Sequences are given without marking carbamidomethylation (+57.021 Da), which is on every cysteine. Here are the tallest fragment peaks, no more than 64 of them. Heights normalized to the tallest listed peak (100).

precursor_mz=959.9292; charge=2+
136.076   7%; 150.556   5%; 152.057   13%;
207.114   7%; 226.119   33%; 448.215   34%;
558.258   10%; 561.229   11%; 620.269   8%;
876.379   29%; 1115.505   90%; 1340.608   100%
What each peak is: y4 (448.215), y6 (620.269), y9 (876.379), y12 (1115.505), y12^2 (558.258), y14 (1340.608), b6-H2O (561.229), a2 (207.114), int. PQ (226.119), immonium Y (136.076)
Sequence: YAAGSEPQPAAGQAGDGSER [90%]
Modified residues: none | Mass error: -0.8 ppm | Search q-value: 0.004 | Protein: Uncharacterized protein (PANT1444_LOCUS541, A0A7S0DVW7) | Observed mass: 1917.844 Da | Order not shown by the fragments: Y1-E6, P7-Q8, P9-A11, G12-A14, G15-D16, G17-R20

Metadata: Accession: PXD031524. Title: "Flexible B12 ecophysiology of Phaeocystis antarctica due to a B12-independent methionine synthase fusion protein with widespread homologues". Sample origin: Phaeocystis antarctica. The protease here was trypsin. Instrument used: Q Exactive.